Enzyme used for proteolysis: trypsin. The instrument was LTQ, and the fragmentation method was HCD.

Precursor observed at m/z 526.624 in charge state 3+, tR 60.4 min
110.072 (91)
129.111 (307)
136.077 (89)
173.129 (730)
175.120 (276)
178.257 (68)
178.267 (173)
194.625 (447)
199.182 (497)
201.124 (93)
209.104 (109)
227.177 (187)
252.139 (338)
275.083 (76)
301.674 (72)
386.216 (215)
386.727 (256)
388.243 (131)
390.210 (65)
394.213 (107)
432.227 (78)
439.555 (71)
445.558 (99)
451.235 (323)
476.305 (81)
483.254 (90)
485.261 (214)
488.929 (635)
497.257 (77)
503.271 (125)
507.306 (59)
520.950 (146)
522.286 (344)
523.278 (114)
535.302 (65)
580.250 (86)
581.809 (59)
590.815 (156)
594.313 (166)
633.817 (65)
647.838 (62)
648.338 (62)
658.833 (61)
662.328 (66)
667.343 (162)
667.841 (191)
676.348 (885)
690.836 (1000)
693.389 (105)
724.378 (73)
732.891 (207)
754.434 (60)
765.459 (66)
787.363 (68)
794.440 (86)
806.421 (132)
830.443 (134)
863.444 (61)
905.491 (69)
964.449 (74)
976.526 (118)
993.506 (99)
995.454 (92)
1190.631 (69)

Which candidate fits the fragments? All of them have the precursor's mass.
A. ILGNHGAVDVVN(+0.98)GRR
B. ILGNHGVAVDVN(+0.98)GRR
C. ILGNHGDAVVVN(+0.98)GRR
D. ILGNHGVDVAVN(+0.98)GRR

Chosen: D (ILGNHGVDVAVN(+0.98)GRR).

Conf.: 99%
Annotated peaks:
- imm(H), 110.072
- y1, 175.120
- y3^2, 194.625
- a2, 199.182
- b2, 227.177
- y4^2, 252.139
- y5^2, 301.674
- y7^2, 386.727
- y3, 388.243
- y12^3, 432.227
- y13^3, 451.235
- y9-17^2, 485.261
- y14^3, 488.929
- y4, 503.271
- a5, 507.306
- precursor-17^3, 520.950
- y10^2, 522.286
- b5, 535.302
- y11-18^2, 581.809
- y11^2, 590.815
- y12^2, 647.838
- y12^2 isotope, 648.338
- y13-18^2, 667.343
- y13-17^2, 667.841
- y13^2, 676.348
- y14-17^2, 724.378
- y14^2, 732.891
- b8, 806.421
- b9, 905.491
- b10, 976.526
- b12, 1190.631